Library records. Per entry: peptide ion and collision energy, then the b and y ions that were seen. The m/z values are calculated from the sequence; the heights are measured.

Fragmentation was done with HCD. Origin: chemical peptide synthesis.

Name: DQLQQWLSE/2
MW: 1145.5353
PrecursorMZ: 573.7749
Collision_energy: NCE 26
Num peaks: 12
148.060 492 y1
235.092 999 y2
244.093 295 b2
348.177 113 y3
357.177 127 b3
485.235 98 b4
534.256 98 y4
613.294 169 b5
662.314 28 y5
799.373 253 b6
912.457 197 b7
999.489 42 b8

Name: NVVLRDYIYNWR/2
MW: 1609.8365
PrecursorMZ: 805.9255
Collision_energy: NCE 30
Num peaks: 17
175.119 641 y1
214.119 679 b2
313.187 396 b3
361.198 999 y2
475.241 57 y3
582.372 170 b5
638.305 226 y4
697.399 679 b6
699.370 38 y10^2
751.389 151 y5
860.462 132 b7
914.452 867 y6
973.547 490 b8
1029.479 471 y7
1136.610 264 b9
1250.653 358 b10
1436.732 151 b11

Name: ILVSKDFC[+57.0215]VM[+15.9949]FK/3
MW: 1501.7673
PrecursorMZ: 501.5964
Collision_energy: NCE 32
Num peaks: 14
147.113 180 y1
227.175 460 b2
294.181 250 y2
441.217 260 y3
540.285 170 y4
545.757 559 y8^2
589.273 999 y9^2
638.807 709 y10^2
695.349 340 y11^2
700.316 250 y5
847.384 400 y6
962.411 899 y7
1090.506 160 y8
1177.538 270 y9

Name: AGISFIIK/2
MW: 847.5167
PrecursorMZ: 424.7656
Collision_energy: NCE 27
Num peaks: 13
129.066 130 b2
147.113 110 y1
242.150 50 b3
260.197 180 y2
329.182 20 b4
360.736 70 y6^2
373.281 70 y3
476.250 20 b5
520.349 150 y4
589.334 10 b6
607.381 999 y5
720.465 240 y6
777.487 480 y7

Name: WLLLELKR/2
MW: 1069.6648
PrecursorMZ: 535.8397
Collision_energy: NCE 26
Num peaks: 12
175.119 60 y1
300.171 430 b2
303.214 20 y2
386.258 190 y6^2
413.255 130 b3
416.298 50 y3
442.800 100 y7^2
526.339 20 b4
545.341 190 y4
658.425 370 y5
771.509 999 y6
884.593 170 y7